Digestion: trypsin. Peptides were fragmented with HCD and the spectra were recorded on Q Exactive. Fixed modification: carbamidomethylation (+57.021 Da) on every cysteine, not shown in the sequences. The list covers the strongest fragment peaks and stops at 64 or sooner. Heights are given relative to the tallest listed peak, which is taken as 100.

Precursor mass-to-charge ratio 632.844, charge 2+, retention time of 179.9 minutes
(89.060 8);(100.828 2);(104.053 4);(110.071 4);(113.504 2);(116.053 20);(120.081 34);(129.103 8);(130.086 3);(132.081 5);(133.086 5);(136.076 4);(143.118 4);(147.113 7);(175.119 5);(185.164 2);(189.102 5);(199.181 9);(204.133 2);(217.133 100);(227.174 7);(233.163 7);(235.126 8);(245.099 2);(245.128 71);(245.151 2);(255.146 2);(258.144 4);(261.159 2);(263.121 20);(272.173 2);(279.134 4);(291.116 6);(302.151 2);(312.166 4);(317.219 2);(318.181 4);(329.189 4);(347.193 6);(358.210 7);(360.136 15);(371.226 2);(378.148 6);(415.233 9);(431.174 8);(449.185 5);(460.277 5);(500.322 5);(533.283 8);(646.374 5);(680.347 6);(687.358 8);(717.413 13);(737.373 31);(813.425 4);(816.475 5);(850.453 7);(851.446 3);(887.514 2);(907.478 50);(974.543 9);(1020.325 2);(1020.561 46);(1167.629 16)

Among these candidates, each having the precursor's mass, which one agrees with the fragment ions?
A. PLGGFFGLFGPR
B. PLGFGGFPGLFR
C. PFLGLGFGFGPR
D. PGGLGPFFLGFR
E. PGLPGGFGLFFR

Chosen: C (PFLGLGFGFGPR). Per candidate, the matched b and y ions number 5 for A, 4 for B, 13 for C, 2 for D and 2 for E.

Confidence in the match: 0.99
Annotation: y1 = 175.119; y2 = 272.173; y3 = 329.189; y5 = 533.283; y6 = 680.347; y7 = 737.373; y8 = 850.453; y9 = 907.478; y10 = 1020.561; y11 = 1167.629; b2 = 245.128; b3 = 358.210; b4 = 415.233; y2-NH3 = 255.146; y3-NH3 = 312.166; a2 = 217.133; int FL-CO = 233.163; int FL = 261.159; int FGP = 302.151; int FLG = 318.181; immonium F = 120.081